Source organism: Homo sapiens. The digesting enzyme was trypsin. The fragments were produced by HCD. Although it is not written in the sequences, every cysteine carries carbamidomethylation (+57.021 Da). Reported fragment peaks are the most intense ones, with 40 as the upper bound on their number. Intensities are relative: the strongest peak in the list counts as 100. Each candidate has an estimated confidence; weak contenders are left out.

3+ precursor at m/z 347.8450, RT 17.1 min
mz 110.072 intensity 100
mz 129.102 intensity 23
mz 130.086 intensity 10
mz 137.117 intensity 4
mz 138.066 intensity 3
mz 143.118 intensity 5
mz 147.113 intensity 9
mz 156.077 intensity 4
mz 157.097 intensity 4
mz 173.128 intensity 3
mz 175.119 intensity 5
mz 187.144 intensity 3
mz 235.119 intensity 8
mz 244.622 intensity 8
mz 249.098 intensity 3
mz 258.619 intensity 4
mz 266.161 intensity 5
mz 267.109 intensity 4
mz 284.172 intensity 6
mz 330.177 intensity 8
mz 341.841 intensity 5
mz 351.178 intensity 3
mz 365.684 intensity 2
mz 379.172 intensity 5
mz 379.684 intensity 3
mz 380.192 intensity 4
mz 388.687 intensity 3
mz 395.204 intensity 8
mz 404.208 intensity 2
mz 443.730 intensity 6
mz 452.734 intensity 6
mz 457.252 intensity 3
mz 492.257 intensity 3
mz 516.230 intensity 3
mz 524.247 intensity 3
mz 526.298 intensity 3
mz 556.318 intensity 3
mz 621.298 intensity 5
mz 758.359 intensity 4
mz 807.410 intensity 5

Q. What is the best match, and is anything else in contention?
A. {"HPSGHLEHK": "99%"}

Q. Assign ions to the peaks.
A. 147.113 (y_1) | 284.172 (y_2) | 526.298 (y_4) | 807.410 (y_7) | 404.208 (y_7++) | 452.734 (y_8++) | 235.119 (b_2) | 379.172 (b_4) | 516.230 (b_5) | 258.619 (b_5++) | 758.359 (b_7) | 379.684 (b_7++) | 129.102 (y_1-H2O) | 130.086 (y_1-NH3) | 266.161 (y_2-H2O) | 395.204 (y_3-H2O) | 443.730 (y_8-H2O++) | 351.178 (a_4) | 341.841 (p-H2O+++) | 249.098 (EH-H2O internal) | 267.109 (EH internal) | 380.192 (HLE internal) | 492.257 (PSGHL internal) | 621.298 (PSGHLE internal) | 110.072 (Imm-H)

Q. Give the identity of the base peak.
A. The m/z 110.072 peak is Imm-H, meaning the immonium ion of histidine.